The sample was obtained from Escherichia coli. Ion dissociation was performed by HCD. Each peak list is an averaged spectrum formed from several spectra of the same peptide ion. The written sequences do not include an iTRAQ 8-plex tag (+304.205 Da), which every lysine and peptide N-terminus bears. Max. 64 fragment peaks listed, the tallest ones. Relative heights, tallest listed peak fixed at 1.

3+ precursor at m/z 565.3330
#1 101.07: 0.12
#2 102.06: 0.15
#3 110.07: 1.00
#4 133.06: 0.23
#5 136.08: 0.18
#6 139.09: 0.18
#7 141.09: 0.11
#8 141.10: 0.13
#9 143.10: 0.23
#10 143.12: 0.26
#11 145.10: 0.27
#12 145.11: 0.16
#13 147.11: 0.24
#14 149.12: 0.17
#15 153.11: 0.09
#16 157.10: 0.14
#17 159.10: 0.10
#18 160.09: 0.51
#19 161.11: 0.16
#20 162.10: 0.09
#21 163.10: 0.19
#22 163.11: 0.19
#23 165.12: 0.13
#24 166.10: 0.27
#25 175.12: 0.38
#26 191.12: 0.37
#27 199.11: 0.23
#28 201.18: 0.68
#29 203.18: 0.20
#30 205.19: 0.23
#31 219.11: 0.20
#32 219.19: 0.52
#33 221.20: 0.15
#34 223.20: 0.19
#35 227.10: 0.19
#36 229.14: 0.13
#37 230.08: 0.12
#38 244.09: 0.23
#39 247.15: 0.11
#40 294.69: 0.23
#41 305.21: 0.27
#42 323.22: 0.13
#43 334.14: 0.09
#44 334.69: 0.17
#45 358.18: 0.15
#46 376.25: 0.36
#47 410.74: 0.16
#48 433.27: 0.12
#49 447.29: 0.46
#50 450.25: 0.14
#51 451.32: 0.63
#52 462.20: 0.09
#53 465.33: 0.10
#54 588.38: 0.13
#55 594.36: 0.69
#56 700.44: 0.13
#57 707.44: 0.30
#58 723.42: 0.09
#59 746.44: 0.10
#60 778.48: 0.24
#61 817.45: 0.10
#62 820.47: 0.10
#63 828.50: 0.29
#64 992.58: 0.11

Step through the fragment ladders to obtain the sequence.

The precursor sits at m/z 565.3330 with charge 3+, so the neutral mass is 1692.977 Da.

y series, C-terminal residue first, counted from water plus a proton (19.018):
y1 451.32: +432.30 = K(+304.21)
y2 588.38: +137.06 = H
y4 817.45: +229.07 = possibly D + N
What remains between the final y ion and the whole peptide (MH+)? 876.53 = an open gap

b series from the N-terminal end, starting value H+ (1.007):
b1 376.25: +375.24 = A with the terminal +304.21
b2 447.29: +71.04 = A
b3 594.36: +147.07 = F
b4 707.44: +113.08 = L/I
b5 778.48: +71.04 = A
b7 992.58: +214.10 = possibly D + V
Delta (MH+ - H2O - last b): 683.39 = an open gap

Between the cleavages of b 778.48 and y 817.45, by the precursor mass: 99.06 = V
Between the cleavages of b 992.58 and y 817.45, by the precursor mass: 115.04 = D
Between the cleavages of b 992.58 and y 588.38, by the precursor mass: 114.03 = N

The matched peptide is AAFLAVDNHK, calculated mass 1692.977 Da. These steps cannot tell L from I.

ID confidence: 99%
Annotation:
ion	m/z
immonium H	110.07
b(3)	594.36
y(1)	451.32
b(2)	447.29
b(1)	376.25
b(4)	707.44
cleaved tag	305.21
b(5)	778.48
y(2)^2	294.69
y(5)-17^2	450.25
y(2)	588.38
b(7)	992.58
y(4)	817.45